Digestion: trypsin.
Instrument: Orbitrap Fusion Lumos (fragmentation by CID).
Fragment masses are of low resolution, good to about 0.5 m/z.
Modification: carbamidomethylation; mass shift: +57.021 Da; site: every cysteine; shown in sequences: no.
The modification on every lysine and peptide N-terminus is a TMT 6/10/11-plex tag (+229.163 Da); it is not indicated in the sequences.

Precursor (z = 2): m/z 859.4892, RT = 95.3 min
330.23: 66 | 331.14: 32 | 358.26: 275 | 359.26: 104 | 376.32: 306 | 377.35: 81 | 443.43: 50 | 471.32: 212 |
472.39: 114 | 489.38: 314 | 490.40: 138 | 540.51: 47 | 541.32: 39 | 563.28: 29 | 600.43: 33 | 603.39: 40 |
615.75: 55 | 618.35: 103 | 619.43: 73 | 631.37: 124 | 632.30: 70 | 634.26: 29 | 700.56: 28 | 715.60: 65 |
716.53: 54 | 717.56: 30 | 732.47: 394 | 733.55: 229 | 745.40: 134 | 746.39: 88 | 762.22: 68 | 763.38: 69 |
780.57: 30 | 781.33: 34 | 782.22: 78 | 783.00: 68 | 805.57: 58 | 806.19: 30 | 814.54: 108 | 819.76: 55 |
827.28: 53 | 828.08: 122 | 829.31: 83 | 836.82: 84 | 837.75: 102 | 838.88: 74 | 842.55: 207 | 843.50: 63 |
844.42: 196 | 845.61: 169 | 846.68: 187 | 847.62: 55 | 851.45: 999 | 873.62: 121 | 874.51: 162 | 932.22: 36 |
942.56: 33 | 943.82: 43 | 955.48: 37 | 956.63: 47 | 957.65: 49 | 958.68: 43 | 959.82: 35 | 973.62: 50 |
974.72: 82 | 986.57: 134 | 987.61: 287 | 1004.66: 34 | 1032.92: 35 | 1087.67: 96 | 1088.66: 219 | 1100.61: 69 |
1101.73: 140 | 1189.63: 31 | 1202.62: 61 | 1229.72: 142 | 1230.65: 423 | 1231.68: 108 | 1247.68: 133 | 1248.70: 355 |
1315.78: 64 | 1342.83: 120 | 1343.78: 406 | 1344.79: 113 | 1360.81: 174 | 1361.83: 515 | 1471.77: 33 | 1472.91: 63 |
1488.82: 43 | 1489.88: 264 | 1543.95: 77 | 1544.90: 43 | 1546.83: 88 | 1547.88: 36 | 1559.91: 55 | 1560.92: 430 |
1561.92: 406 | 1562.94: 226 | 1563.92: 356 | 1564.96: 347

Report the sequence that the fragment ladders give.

Precursor: m/z 859.4892; charge: 2+; neutral mass: 1716.964 Da.

y ions, from the C-terminus, starting at water plus a proton (19.018):
y1 376.32: +357.30 = K(+229.16)
y2 489.38: +113.06 = L/I
y3 618.35: +128.97 = E
y4 732.47: +114.12 = N
y5 845.61: +113.14 = L/I
y6 973.62: +128.01 = Q
y7 1087.67: +114.05 = N
y8 1247.68: +160.01 = C(+57.02)
y9 1360.81: +113.13 = L/I
From the last y ion to the whole peptide (MH+): 357.16 = Q with the terminal +229.16

Reading the b ions from the N-terminus, with a proton (1.007) as the start:
b1 358.26: +357.25 = Q with the terminal +229.16
b2 471.32: +113.06 = L/I
b3 631.37: +160.05 = C(+57.02)
b4 745.40: +114.03 = N
b5 873.62: +128.22 = Q
b6 986.57: +112.95 = L/I
b7 1100.61: +114.04 = N
Whole peptide (MH+, less water) minus the last b ion: 599.35 = residues not identified by this step

The peptide assignment is QLCNQINELK, for which the calculated mass is 1716.960 Da. The ladders do not distinguish L from I.

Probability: 0.99
Peaks accounted for: 330.23 is a1, 358.26 is b1, 376.32 is y1, 377.35 is y1 M+1, 443.43 is a2, 471.32 is b2, 489.38 is y2, 490.40 is y2 M+1, 600.43 is y3-H2O, 603.39 is a3, 618.35 is y3, 631.37 is b3, 732.47 is y4, 733.55 is y4 M+1, 745.40 is b4, 845.61 is y5, 851.45 is p-NH3++, 873.62 is b5, 956.63 is y6-NH3, 973.62 is y6, 986.57 is b6, 1087.67 is y7, 1100.61 is b7, 1229.72 is b8 or y8-H2O, 1230.65 is y8-NH3, 1231.68 is y8-NH3 M+1, 1247.68 is y8, 1342.83 is b9 or y9-H2O, 1343.78 is y9-NH3, 1344.79 is y9-NH3 M+1, 1360.81 is y9